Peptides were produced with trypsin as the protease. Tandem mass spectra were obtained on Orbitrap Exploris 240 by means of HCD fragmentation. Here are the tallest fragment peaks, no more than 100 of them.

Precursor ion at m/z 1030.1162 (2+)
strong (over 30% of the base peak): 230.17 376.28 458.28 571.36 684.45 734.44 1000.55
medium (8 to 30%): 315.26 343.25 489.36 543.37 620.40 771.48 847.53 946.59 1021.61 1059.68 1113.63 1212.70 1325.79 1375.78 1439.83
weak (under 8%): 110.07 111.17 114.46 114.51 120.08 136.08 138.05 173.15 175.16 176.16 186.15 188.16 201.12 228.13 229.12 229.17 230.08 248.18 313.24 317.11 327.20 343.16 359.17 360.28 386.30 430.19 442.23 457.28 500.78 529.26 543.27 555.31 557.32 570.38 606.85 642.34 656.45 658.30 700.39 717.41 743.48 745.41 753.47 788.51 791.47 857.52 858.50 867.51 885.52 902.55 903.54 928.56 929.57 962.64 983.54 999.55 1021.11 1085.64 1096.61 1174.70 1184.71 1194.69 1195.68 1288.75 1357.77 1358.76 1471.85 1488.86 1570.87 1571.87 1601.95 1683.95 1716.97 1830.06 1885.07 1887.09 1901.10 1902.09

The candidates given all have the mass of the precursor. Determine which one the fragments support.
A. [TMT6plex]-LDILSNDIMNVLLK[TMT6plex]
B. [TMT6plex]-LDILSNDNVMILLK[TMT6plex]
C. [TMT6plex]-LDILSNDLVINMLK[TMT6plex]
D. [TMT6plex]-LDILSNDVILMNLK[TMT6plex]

The peptide is [TMT6plex]-LDILSNDLVINMLK[TMT6plex] (C). The counts of b and y ions that match are 20 for A, 18 for B, 26 for C and 22 for D.

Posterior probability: 99%
Assigned peaks: y1 (376.28), y2 (489.36), y3 (620.40), y4 (734.44), y5 (847.53), y6 (946.59), y7 (1059.68), y8 (1174.70), y9 (1288.75), y10 (1375.78), y11 (1488.86), y12 (1601.95), y13 (1716.97), b1 (343.25), b2 (458.28), b3 (571.36), b4 (684.45), b5 (771.48), b6 (885.52), b7 (1000.55), b8 (1113.63), b9 (1212.70), b10 (1325.79), b11 (1439.83), b12 (1570.87), b13 (1683.95), y4-NH3 (717.41), y6-NH3 (929.57), y10-H2O (1357.77), y10-NH3 (1358.76), y11-NH3 (1471.85), b5-H2O (753.47), b6-H2O (867.51), b8-NH3 (1096.61), b9-H2O (1194.69), b9-NH3 (1195.68), a1 (315.26), a3 (543.37), a4 (656.45), a5 (743.48), a6 (857.52), a8 (1085.64), a9 (1184.71), p-H2O 2+ (1021.11), p-NH3 2+ (1021.61), LS internal (201.12), IN internal (228.13), DI internal (229.12), ND internal (230.08), SND internal (317.11), VIN internal (327.20), NDL internal (343.16), INM internal (359.17), LSND internal (430.19), NDLV internal (442.23), whole tag (230.17), b12 M+1 (1571.87)